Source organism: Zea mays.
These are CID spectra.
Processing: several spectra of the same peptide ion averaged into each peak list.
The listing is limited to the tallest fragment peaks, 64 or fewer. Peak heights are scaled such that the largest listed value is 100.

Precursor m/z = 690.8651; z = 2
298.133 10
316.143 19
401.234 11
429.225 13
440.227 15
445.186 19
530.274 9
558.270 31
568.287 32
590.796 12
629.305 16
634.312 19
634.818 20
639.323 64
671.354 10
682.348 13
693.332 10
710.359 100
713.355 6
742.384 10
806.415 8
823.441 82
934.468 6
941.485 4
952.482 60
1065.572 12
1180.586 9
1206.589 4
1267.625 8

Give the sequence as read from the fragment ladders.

The precursor's neutral mass is 1379.716 Da, given m/z 690.8651 and charge 2+.

y series, reading in from the C-terminus, initial value water plus a proton (19.018):
y(n) 440.227: +421.209 = an unread stretch
y(n) 568.287: +128.060 = Q
y(n) 639.323: +71.036 = A
y(n) 710.359: +71.036 = A
y(n) 823.441: +113.082 = L/I
y(n) 952.482: +129.041 = E
y(n) 1065.572: +113.090 = L/I
y(n) 1180.586: +115.014 = D
y(n) 1267.625: +87.039 = S
From the final y ion to the full peptide (MH+): 113.10 = L/I

b ions: N-terminus first, starting mass one proton (1.007):
b(n) 316.143: +315.136 = possibly E + W (order not shown)
b(n) 429.225: +113.082 = L/I
b(n) 558.270: +129.045 = E
b(n) 671.354: +113.084 = L/I
b(n) 742.384: +71.030 = A
b(n) 941.485: +199.101 = possibly A + Q (order not shown)
b(n) 1206.589: +265.104 = possibly H + Q (order not shown)
Spacing between the final b ion and MH+ minus water: 156.12 = R

Partial sequence: LSDLELAAQ[265.104]R. I and L are not distinguished.

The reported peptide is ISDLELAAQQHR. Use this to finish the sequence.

Gap 265.104 -> QH (265.117)
The peptide's calculated mass is 1379.716 Da.

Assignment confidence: confident
Matched peaks: b3-H2O = 298.13; b3 = 316.14; a4 = 401.23; b4 = 429.23; y3 = 440.23; SDLE internal = 445.19; a5 = 530.27; b5 = 558.27; y4 = 568.29; y10(2+) = 590.80; y11(2+) = 634.31; y11(2+)+i = 634.82; y5 = 639.32; b6 = 671.35; parent-NH3(2+) = 682.35; y6-NH3 = 693.33; y6 = 710.36; b7 = 742.38; y7-NH3 = 806.42; y7 = 823.44; y8-H2O = 934.47; b9 = 941.49; y8 = 952.48; y9 = 1065.57; y10 = 1180.59; b11 = 1206.59; y11 = 1267.63